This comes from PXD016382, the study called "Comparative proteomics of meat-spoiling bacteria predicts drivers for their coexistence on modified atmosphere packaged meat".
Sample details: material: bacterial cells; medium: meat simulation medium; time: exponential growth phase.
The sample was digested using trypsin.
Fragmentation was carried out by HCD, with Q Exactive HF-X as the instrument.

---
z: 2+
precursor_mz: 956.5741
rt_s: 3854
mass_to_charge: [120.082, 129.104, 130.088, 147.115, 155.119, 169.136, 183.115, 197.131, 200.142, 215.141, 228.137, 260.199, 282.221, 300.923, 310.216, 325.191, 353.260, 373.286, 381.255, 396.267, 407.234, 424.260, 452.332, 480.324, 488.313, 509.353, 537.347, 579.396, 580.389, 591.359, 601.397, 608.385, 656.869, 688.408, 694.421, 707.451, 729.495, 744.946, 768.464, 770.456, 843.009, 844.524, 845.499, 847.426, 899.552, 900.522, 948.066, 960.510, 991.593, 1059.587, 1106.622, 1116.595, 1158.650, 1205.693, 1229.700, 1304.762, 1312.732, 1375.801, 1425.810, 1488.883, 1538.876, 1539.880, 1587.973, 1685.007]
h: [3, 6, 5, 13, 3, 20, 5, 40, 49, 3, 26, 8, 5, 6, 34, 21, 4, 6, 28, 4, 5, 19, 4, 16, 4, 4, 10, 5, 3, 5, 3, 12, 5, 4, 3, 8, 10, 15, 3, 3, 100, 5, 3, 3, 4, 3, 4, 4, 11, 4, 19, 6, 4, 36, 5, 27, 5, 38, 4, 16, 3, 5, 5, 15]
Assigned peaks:
147.115: y1
260.199: y2
373.286: y3
488.313: y4
601.397: y5
729.495: y6
844.524: y7
991.593: y8
1106.622: y9
1205.693: y10
1304.762: y11
1375.801: y12
688.408: y12 2+
1488.883: y13
744.946: y13 2+
1685.007: y15
843.009: y15 2+
899.552: y16 2+
228.137: b2
325.191: b3
424.260: b4
537.347: b5
608.385: b6
707.451: b7
129.104: y1-H2O
130.088: y1-NH3
407.234: b4-NH3
591.359: b6-NH3
200.142: a2
396.267: a4
509.353: a5
580.389: a6
948.066: p-NH3 2+
169.136: int(PV-CO)
197.131: int(PV)
310.216: int(LPV)
381.255: int(PVIA)
480.324: int(PVIAV)
579.396: int(PVIAVV)
120.082: imm. F
Match: NLPVIAVVDFDKLDLIK - 0.99
Molecular formula: C90H150N20O25 | Error: +13.4 ppm | Bond coverage: 16 of 16 | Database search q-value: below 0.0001 | Protein: Hypoxanthine phosphoribosyltransferase (hpt, A0AB35FZI5) | Residues: 171-187 | Taxon: Leuconostoc gelidum | Neutral mass: 1911.134 Da